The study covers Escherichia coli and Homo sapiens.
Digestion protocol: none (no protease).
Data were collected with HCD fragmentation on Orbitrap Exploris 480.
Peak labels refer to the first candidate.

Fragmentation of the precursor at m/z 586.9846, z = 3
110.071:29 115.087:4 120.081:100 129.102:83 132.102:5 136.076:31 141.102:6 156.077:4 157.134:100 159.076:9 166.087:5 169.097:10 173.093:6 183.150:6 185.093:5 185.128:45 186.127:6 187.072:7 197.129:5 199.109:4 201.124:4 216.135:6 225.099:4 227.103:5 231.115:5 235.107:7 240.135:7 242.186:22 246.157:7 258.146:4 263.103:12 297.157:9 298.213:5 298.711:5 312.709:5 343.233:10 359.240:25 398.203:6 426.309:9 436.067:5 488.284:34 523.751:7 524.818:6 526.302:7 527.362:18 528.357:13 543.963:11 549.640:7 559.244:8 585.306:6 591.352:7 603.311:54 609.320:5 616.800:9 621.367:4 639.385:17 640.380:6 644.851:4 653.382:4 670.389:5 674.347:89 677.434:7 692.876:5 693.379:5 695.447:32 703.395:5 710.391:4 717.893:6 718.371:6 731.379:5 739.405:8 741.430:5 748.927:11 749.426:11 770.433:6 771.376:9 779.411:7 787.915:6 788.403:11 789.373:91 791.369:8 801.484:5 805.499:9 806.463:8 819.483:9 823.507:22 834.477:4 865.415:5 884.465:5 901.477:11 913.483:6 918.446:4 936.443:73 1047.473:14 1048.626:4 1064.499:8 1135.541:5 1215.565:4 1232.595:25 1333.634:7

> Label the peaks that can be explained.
{"y2": 246.16, "y3": 359.24, "y4": 488.28, "y5": 603.31, "y6": 674.35, "y7": 789.37, "y8": 936.44, "y9": 1064.50, "y10": 1135.54, "y11": 1232.60, "y11^2": 616.80, "y12": 1333.63, "y13^2": 731.38, "y14^2": 787.92, "b2": 185.13, "b3": 298.21, "b4": 426.31, "b5": 527.36, "b6^2": 312.71, "b7": 695.45, "b8": 823.51, "y5-H2O": 585.31, "y7-H2O": 771.38, "y8-H2O": 918.45, "y9-NH3": 1047.47, "y9-H2O^2": 523.75, "y11-NH3": 1215.57, "y14-NH3^2": 779.41, "b7-H2O": 677.43, "b8-H2O": 805.50, "a2": 157.13, "int(PA-CO)": 141.10, "int(DA-CO)": 159.08, "int(PA)": 169.10, "int(DA)": 187.07, "int(TP)": 199.11, "int(FD-CO)": 235.11, "int(LK)": 242.19, "int(FD)": 263.10, "int(PAQ)": 297.16, "int(LKT)": 343.23, "int(TPAQ)": 398.20, "imm F": 120.08}

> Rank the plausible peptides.
ALLKTPAQFDADELRA (prob. 0.99)

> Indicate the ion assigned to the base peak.
The signal at m/z 157.134 corresponds to a2, namely the first 2 residues (AL), charge 1+, minus CO.